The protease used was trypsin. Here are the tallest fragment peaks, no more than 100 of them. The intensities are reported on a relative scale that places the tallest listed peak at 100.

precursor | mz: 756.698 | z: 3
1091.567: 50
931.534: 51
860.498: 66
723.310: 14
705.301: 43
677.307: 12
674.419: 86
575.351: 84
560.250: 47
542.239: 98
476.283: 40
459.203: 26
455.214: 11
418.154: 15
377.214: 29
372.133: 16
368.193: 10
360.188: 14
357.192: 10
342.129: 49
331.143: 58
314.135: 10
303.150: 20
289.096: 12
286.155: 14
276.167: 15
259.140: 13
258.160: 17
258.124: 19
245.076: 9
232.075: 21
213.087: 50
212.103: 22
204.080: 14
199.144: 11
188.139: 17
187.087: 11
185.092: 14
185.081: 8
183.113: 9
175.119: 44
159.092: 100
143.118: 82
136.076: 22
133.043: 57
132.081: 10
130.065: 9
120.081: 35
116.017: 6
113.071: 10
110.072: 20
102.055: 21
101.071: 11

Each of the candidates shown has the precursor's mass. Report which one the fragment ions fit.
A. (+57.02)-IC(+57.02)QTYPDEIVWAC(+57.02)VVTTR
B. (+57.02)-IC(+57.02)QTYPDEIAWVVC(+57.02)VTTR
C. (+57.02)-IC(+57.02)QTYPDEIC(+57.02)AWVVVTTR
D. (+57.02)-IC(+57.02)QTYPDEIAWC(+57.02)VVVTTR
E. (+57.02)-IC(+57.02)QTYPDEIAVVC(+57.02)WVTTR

C fits best. Match counts for b and y ions: 11 for A, 10 for B, 13 for C, 11 for D and 9 for E.

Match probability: 90%
Marked peaks:
Imm-Q 101.071
Imm-E 102.055
Imm-C(cam) 133.043
Imm-Y 136.076
a1 143.118
Imm-W 159.092
y1 175.119
PD-CO internal 185.092
VV internal 199.144
C(+57.02)A-CO internal 204.080
PD internal 213.087
C(+57.02)A internal 232.075
DE internal 245.076
AW internal 258.124
WV-CO internal 258.160
y2-NH3 259.140
y2 276.167
WV internal 286.155
C(+57.02)Q internal 289.096
a2 303.150
b2 331.143
PDE internal 342.129
AWV internal 357.192
y3-NH3 360.188
y3 377.214
C(+57.02)AW internal 418.154
PDEI internal 455.214
b3 459.203
y4 476.283
b4-H2O 542.239
b4 560.250
y5 575.351
y6 674.419
b5-H2O 705.301
b5 723.310
y7 860.498
y8 931.534
y9 1091.567